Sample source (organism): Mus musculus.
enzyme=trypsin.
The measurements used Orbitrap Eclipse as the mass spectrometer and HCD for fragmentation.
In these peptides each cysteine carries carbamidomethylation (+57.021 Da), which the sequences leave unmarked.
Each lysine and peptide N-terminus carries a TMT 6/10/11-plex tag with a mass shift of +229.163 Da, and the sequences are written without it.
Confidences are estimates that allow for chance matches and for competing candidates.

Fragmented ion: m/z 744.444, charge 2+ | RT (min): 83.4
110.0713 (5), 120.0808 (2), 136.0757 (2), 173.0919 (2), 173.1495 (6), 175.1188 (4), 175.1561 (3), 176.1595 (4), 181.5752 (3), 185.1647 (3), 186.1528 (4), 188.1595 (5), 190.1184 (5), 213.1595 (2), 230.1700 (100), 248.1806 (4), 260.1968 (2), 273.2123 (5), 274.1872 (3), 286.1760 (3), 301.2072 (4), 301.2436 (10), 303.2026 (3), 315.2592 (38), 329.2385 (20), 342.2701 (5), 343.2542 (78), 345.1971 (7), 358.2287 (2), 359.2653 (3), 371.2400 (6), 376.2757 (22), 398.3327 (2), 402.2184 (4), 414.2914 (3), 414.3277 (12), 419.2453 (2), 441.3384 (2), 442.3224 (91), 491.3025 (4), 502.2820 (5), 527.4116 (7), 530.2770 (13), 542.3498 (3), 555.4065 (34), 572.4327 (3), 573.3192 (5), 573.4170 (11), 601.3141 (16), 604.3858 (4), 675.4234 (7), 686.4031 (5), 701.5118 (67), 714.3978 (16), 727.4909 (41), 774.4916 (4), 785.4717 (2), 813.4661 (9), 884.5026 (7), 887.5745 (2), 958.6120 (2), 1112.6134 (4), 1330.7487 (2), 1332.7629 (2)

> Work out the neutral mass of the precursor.
Result 1486.873 Da; calc: (m/z − 1.00728) × 2.

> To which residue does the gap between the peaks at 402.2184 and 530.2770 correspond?
The peaks are 128.0586 apart, matching glutamine (Q) with residue mass 128.0586.

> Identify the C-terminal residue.
Lysine, symbol K.

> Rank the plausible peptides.
1) N[Deamidated]GQALVALDK | confident

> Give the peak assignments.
{"230.1700": "cleaved tag", "345.1971": "b1+", "376.2757": "y1+", "402.2184": "b2+", "491.3025": "y2+", "502.2820": "a3+", "530.2770": "b3+", "573.3192": "a4+", "601.3141": "b4+", "604.3858": "y3+", "675.4234": "y4+", "686.4031": "a5+", "714.3978": "b5+", "774.4916": "y5+", "785.4717": "a6+", "813.4661": "b6+", "884.5026": "b7+", "887.5745": "y6+", "958.6120": "y7+", "1112.6134": "b9+"}